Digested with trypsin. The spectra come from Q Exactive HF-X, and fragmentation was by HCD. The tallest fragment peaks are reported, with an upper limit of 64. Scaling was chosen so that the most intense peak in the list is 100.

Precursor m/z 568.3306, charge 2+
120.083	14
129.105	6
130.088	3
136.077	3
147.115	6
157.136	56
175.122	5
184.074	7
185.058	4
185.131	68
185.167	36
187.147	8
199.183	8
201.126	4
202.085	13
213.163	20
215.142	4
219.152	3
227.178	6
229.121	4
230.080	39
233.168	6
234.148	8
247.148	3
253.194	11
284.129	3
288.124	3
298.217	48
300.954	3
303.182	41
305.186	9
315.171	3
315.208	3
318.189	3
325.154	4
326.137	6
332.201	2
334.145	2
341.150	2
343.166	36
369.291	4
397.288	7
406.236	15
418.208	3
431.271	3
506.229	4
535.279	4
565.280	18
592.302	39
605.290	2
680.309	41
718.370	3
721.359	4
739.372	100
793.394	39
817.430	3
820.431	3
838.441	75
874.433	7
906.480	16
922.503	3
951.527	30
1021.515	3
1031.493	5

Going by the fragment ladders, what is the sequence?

The precursor sits at m/z 568.3306 with charge 2+, so the neutral mass is 1134.647 Da.

Starting from water plus a proton (19.018), the y series reads from the C-terminus:
y1 147.115: +128.097 = K
y2 234.148: +87.033 = S
y3 305.186: +71.038 = A
y4 406.236: +101.050 = T
y5 535.279: +129.043 = E
y6 592.302: +57.023 = G
y7 739.372: +147.070 = F
y8 838.441: +99.069 = V
y9 951.527: +113.086 = L/I
Delta mass, final y ion to intact peptide (MH+): 184.13 = a gap that may be A + L/I (this step gives no order)

The b series is read from the N-terminus and starts from a proton (1.007):
b2 185.131: +184.124 = a gap that may be A + L/I (this step gives no order)
b3 298.217: +113.086 = L/I
b4 397.288: +99.071 = V

That gives [184.124 Da]LVFGETASK; these steps do not settle the rest. L is written for L/I.

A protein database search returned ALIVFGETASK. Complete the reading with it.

184.124 = AL (calculated 184.121)
Total: 1134.628 Da calculated, 1134.647 Da from the precursor.

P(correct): 99%
Annotated peaks:
739.372: y7
838.441: y8
185.131: b2
157.136: a2
298.217: b3
592.302: y6
185.167: int(IV-28)
951.527: y9
213.163: int(IV)
406.236: y4
120.083: imm(F)
305.186: y3
234.148: y2
199.183: int(LI-28)
397.288: b4
227.178: int(LI)
147.115: y1
129.105: y1-18
535.279: y5
721.359: y7-18
369.291: a4
219.152: int(VF-28)
247.148: int(VF)
288.124: int(GET)
820.431: y8-18
130.088: y1-17
334.145: int(FGE)
Likely also present: NDLLDFDQR, 2+, precursor 568.28. Ions: y1 175.122, b2 230.080, y2 303.182, b3 343.166, y3 418.208, y4 565.280, y5 680.309, y6 793.394, y7 906.480, y8 1021.515